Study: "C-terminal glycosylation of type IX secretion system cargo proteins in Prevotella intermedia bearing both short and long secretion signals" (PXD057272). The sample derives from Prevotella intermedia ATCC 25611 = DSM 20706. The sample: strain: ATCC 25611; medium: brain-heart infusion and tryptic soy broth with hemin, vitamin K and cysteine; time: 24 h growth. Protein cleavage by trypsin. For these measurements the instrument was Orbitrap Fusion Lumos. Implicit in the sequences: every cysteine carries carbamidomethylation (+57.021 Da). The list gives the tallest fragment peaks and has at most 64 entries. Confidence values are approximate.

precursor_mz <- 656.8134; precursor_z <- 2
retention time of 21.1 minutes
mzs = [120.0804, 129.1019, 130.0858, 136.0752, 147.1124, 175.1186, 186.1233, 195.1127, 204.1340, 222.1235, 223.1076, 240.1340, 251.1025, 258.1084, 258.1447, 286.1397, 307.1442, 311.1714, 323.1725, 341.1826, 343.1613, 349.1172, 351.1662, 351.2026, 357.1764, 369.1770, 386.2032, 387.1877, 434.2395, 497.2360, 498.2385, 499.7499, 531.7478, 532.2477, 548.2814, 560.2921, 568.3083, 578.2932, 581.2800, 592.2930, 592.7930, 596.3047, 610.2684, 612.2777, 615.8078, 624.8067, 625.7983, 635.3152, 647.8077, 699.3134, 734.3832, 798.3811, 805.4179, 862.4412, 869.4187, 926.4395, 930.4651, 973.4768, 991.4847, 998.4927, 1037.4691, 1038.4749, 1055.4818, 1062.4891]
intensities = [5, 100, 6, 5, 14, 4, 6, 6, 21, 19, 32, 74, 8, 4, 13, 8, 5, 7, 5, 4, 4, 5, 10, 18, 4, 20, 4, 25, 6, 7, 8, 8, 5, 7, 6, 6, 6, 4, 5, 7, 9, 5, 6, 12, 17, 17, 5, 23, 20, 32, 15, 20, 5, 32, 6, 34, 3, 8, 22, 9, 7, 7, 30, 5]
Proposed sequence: EKEGAVSNM(+15.99)FGK [0.99]
Monoisotopic mass: 1311.6129 Da
Precursor error: -0.5 ppm
Bond coverage: 11 of 11
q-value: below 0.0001
Neutral mass: 1311.612 Da
Order not shown by the fragments: none
What each peak is:
imm(F)	120.0804
y1-H2O	129.1019
y1-NH3	130.0858
y1	147.1124
y2-H2O	186.1233
y2	204.1340
b2-H2O	240.1340
int(EGA)	258.1084
b2	258.1447
int(SNM(+15.99))	349.1172
y3	351.2026
int(EGAV)	357.1764
b3-H2O	369.1770
int(KEGA)	386.2032
b3	387.1877
y4-CH4SO	434.2395
b5-H2O	497.2360
y4	498.2385
y5-CH4SO	548.2814
y11-CH4SO(2+)	560.2921
y11(2+)	592.2930
y11(2+) 13C	592.7930
b6-H2O	596.3047
y5	612.2777
y6-CH4SO	635.3152
p-H2O(2+)	647.8077
y6	699.3134
y7-CH4SO	734.3832
y7	798.3811
y8-CH4SO	805.4179
y9-CH4SO	862.4412
y8	869.4187
y9	926.4395
y10-CH4SO	991.4847
y10-H2O	1037.4691
y10-H2O 13C	1038.4749
y10	1055.4818